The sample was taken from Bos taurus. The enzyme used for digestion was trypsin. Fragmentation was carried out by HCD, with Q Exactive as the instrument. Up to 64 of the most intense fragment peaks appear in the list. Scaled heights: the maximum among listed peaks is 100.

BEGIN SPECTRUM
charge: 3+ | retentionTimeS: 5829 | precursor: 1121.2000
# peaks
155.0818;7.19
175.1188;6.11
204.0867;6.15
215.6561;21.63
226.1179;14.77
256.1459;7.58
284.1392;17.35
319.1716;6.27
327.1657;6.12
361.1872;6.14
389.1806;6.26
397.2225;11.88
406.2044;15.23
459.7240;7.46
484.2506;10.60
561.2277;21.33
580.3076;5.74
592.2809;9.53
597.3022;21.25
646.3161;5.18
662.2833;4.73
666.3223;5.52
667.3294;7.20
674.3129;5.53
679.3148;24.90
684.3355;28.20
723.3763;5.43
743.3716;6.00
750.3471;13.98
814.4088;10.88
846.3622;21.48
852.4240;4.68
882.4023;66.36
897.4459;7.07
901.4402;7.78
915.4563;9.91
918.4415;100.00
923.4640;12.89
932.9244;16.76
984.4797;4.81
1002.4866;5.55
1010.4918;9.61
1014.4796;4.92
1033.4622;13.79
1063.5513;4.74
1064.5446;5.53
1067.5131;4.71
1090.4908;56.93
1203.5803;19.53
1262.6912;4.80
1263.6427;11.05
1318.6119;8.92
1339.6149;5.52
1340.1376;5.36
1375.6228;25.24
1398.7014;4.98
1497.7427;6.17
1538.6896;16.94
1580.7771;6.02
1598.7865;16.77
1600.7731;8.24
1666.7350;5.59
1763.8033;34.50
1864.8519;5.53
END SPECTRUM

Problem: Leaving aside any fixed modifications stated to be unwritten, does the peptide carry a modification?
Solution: Negative.

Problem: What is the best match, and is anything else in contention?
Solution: {"AEPWLSPAASGPVYATPGAYGDIGDPAASWSGSR": "99%"}

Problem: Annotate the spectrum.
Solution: 175.1188 [y1], 319.1716 [y3], 406.2044 [y4], 592.2809 [y5], 679.3148 [y6], 750.3471 [y7], 918.4415 [y9], 459.7240 [y9(2+)], 1033.4622 [y10], 1090.4908 [y11], 1203.5803 [y12], 1318.6119 [y13], 1375.6228 [y14], 1538.6896 [y15], 1666.7350 [y17], 1763.8033 [y18], 882.4023 [y18(2+)], 1864.8519 [y19], 932.9244 [y19(2+)], 1339.6149 [y28(2+)], 597.3022 [b5], 684.3355 [b6], 852.4240 [b8], 923.4640 [b9], 1010.4918 [b10], 1067.5131 [b11], 1263.6427 [b13], 1497.7427 [b15], 1598.7865 [b16], 389.1806 [y4-17], 662.2833 [y6-17], 666.3223 [b6-18], 1580.7771 [b16-18], 155.0818 [int GP], 226.1179 [int PGA], 256.1459 [int PW-28], 284.1392 [int PW], 327.1657 [int SPAA], 397.2225 [int PWL], 561.2277 [int PGAYGD]

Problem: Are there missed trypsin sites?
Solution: No.

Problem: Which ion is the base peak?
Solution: Ion y9 is the peak at m/z 918.4415: the last 9 residues (PAASWSGSR), charge 1+.

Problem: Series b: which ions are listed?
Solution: b5, b6, b8, b9, b10, b11, b13, b15 and b16.

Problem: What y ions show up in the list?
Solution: y1, y3, y4, y5, y6, y7, y9, y10, y11, y12, y13, y14, y15, y17, y18, y19 and y28.